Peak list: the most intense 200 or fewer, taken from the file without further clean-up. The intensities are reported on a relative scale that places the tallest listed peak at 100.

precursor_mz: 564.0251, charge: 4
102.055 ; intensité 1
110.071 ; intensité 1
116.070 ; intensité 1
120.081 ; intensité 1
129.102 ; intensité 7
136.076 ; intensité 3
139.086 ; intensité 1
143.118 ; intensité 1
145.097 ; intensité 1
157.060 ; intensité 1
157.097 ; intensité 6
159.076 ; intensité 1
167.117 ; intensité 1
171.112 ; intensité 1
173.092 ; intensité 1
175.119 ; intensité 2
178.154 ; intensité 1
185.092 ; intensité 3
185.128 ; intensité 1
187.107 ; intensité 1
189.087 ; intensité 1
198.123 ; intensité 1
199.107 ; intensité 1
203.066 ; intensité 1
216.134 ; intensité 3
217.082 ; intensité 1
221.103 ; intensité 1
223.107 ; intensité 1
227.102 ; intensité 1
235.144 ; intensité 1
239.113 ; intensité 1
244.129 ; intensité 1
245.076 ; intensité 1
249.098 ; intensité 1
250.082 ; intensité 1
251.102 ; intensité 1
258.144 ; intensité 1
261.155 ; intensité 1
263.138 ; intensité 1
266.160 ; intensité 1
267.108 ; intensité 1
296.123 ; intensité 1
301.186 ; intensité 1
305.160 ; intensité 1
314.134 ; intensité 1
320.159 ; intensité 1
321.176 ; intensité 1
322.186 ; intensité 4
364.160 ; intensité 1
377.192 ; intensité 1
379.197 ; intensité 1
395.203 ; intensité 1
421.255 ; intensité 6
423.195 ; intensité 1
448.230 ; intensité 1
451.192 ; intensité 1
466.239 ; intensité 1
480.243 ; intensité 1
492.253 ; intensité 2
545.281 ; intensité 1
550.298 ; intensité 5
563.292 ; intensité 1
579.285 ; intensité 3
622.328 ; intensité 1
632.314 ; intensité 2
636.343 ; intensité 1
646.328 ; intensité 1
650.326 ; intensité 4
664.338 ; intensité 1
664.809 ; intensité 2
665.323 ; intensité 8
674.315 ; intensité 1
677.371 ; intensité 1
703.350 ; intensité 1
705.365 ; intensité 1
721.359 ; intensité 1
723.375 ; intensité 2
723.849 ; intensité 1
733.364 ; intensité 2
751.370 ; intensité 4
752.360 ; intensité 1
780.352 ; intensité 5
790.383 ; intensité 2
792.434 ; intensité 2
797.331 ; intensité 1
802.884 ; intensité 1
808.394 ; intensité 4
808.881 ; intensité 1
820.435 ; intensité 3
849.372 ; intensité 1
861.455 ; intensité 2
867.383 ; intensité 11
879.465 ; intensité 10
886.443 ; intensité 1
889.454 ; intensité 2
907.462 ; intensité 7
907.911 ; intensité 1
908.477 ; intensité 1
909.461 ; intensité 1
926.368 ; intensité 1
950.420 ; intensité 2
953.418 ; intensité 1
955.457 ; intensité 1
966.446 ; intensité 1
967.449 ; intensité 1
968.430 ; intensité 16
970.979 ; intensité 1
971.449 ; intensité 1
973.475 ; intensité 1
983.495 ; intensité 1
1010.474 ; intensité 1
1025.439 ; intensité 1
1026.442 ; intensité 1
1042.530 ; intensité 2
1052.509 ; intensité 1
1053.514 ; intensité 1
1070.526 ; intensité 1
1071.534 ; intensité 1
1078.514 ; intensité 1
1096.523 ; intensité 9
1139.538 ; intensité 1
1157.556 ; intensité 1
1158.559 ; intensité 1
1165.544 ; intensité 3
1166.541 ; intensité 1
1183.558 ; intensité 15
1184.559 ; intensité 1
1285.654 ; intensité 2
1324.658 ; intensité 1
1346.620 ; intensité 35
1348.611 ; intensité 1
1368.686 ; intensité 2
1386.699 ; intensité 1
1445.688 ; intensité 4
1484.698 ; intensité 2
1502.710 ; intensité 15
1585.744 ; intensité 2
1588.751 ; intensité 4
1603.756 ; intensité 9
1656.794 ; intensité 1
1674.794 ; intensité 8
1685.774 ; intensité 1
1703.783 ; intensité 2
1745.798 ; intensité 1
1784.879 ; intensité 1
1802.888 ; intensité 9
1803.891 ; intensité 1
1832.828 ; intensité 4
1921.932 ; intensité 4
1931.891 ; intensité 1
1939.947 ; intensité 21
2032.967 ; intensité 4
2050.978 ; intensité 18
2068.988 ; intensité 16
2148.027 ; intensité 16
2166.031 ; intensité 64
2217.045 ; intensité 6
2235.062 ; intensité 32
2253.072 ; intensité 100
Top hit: SPEHKATGVYSKTSDDEVFR (secure, 99%)
Elemental formula: C97H149N27O35 | Calculated monoisotopic mass: 2252.0709 Da | Explained intensity: 87% | Neutral mass: 2252.071 Da | Stretches of unproven order: none
Fragment matches: 175.119 -> y1 | 322.186 -> y2 | 421.255 -> y3 | 550.298 -> y4 | 665.323 -> y5 | 780.352 -> y6 | 867.383 -> y7 | 968.430 -> y8 | 1096.523 -> y9 | 1183.558 -> y10 | 1346.620 -> y11 | 1445.688 -> y12 | 1502.710 -> y13 | 1603.756 -> y14 | 1674.794 -> y15 | 1802.888 -> y16 | 1939.947 -> y17 | 2068.988 -> y18 | 2166.031 -> y19 | 185.092 -> b2 | 314.134 -> b3 | 451.192 -> b4 | 579.285 -> b5 | 650.326 -> b6 | 751.370 -> b7 | 808.394 -> b8 | 907.462 -> b9 | 1070.526 -> b10 | 1157.556 -> b11 | 1285.654 -> b12 | 1386.699 -> b13 | 1588.751 -> b15 | 1703.783 -> b16 | 1832.828 -> b17 | 1931.891 -> b18 | 966.446 -> b18^2 | 305.160 -> y2-NH3 | 849.372 -> y7-H2O | 950.420 -> y8-H2O | 1078.514 -> y9-H2O | 1165.544 -> y10-H2O | 664.809 -> y11-H2O^2 | 1484.698 -> y13-H2O | 1585.744 -> y14-H2O | 1656.794 -> y15-H2O | 1784.879 -> y16-H2O | 1921.932 -> y17-H2O | 2050.978 -> y18-H2O | 2148.027 -> y19-H2O | 296.123 -> b3-H2O | 632.314 -> b6-H2O | 733.364 -> b7-H2O | 790.383 -> b8-H2O | 889.454 -> b9-H2O | 1052.509 -> b10-H2O | 1139.538 -> b11-H2O | 1368.686 -> b13-H2O | 1685.774 -> b16-H2O | 907.911 -> b17-H2O^2 | 157.097 -> a2 | 423.195 -> a4 | 622.328 -> a6 | 723.375 -> a7 | 879.465 -> a9 | 1042.530 -> a10 | 2253.072 -> prec | 145.097 -> int(AT-CO) | 159.076 -> int(TG) | 173.092 -> int(AT) | 189.087 -> int(TS) | 198.123 -> int(SK-H2O) | 199.107 -> int(PE-CO) | 203.066 -> int(SD) | 216.134 -> int(SK) | 217.082 -> int(DE-CO) | 223.107 -> int(YS-CO) | 227.102 -> int(PE) | 235.144 -> int(VY-CO) | 239.113 -> int(EH-CO) | 245.076 -> int(DE) | 249.098 -> int(EH-H2O) | 251.102 -> int(YS) | 258.144 -> int(TGV) | 263.138 -> int(VY) | 266.160 -> int(HK) | 267.108 -> int(EH) | 301.186 -> int(KAT) | 320.159 -> int(GVY) | 364.160 -> int(PEH) | 377.192 -> int(EHK-H2O) | 379.197 -> int(YSK) | 395.203 -> int(EHK) | 466.239 -> int(EHKA) | 480.243 -> int(YSKT) | 492.253 -> int(PEHK) | 563.292 -> int(PEHKA) | 664.338 -> int(PEHKAT) | 102.055 -> immonium E | 110.071 -> immonium H | 120.081 -> immonium F | 136.076 -> immonium Y | 1053.514 -> b10-H2O isotope | 1071.534 -> b10 isotope | 1158.559 -> b11 isotope | 1166.541 -> y10-H2O isotope | 1184.559 -> y10 isotope | 1803.891 -> y16 isotope

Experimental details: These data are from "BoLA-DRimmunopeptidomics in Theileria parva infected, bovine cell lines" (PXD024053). Sample organism: Bos taurus. Take into account that no protease digestion was applied to these peptides.